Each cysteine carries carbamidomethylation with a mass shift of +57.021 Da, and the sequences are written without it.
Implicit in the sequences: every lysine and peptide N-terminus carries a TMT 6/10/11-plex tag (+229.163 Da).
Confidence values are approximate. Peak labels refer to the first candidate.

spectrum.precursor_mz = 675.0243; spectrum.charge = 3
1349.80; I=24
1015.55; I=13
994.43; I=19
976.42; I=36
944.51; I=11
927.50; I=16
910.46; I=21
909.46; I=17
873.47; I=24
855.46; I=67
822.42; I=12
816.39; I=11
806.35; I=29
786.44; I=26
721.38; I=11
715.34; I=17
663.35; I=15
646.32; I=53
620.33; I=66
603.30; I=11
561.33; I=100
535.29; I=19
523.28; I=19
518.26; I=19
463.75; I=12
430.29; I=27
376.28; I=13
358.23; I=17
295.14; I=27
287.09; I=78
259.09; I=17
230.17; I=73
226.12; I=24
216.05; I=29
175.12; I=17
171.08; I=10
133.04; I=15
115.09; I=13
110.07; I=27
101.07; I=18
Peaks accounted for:
175.12: y1 +R
523.28: y4 +PHN
620.33: y5 +P
721.38: y6 +T
822.42: y7 +T
909.46: y8 +S
430.29: b2 +LS
561.33: b3 +M
786.44: b5 +PQ
873.47: b6 +S
944.51: b7 +A
1015.55: b8 +A
603.30: y5-NH3
855.46: b6-H2O
226.12: internal-PQ
101.07: imm(Q)
110.07: imm(H)
230.17: cleaved tag
Proposed peptide: LSMPQSAAVSTTPPHNR
Conf.: confident, 99%
Modified residues: only the fixed ones; Elemental formula: C83[13C]4H144N25[15N]O27S; Calculated monoisotopic mass: 2022.0519 Da; Mass error: -0.4 ppm; Intensity explained: 53%; Backbone bonds with an ion: 12 of 16; Taxon: Homo sapiens

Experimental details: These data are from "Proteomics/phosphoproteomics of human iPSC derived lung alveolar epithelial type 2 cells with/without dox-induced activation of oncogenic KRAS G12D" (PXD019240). In terms of species, the sample is from Homo sapiens. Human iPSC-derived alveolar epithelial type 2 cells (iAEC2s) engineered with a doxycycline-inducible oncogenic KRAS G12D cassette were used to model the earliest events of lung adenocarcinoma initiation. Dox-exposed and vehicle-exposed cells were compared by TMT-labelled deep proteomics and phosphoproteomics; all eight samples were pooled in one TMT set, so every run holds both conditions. Recorded for this sample: strain: iPSC line with NKX2-1 GFP and SFTPC tdTomato reporters; material: iPSC-derived alveolar epithelial type 2 cells; genotype: doxycycline-inducible KRAS G12D in AAVS1; extract: whole proteome; tmt mix: doxycycline vs vehicle. The protease used was trypsin. Recorded on Q Exactive HF-X. Multiply charged fragments may be listed at their singly charged m/z, since the data were charge-deconvoluted.